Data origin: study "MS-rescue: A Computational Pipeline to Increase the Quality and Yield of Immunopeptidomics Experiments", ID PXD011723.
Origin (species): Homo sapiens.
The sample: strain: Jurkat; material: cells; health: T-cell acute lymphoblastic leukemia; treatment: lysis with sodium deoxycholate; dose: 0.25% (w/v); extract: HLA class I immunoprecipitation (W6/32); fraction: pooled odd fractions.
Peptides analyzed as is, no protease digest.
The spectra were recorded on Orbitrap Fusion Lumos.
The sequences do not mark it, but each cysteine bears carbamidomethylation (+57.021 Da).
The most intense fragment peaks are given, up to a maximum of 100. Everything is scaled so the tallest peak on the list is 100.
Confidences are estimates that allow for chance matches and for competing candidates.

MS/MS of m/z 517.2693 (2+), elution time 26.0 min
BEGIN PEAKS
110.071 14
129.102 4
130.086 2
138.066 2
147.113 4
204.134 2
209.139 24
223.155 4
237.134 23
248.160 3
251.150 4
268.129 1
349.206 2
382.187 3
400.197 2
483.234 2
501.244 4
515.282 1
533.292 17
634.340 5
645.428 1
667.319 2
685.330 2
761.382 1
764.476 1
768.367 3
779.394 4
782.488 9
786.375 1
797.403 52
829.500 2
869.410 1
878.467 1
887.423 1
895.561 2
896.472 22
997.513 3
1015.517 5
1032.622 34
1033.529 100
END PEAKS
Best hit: HVYTPSTTK
Certainty: 0.99
Mods: none
Molecular formula: C46H72N12O15
Theoretical neutral mass: 1032.5240 Da
Mass error: +0.0 ppm
Matched intensity: 81%
Bond coverage: 7 of 8
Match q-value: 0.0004
From protein: Ankyrin repeat family A protein 2 (ANKRA2, Q9H9E1)
Species: Homo sapiens
Peak annotations: 110.071: immonium H | 129.102: y1-H2O | 130.086: y1-NH3 | 147.113: y1 | 209.139: a2 | 237.134: b2 | 248.160: y2 | 349.206: y3 | 382.187: b3-H2O | 400.197: b3 | 483.234: b4-H2O | 501.244: b4 | 515.282: y5-H2O | 533.292: y5 | 634.340: y6 | 667.319: b6-H2O | 685.330: b6 | 768.367: b7-H2O | 779.394: y7-H2O | 786.375: b7 | 797.403: y7 | 869.410: b8-H2O | 878.467: y8-H2O | 887.423: b8 | 896.472: y8 | 1033.529: precursor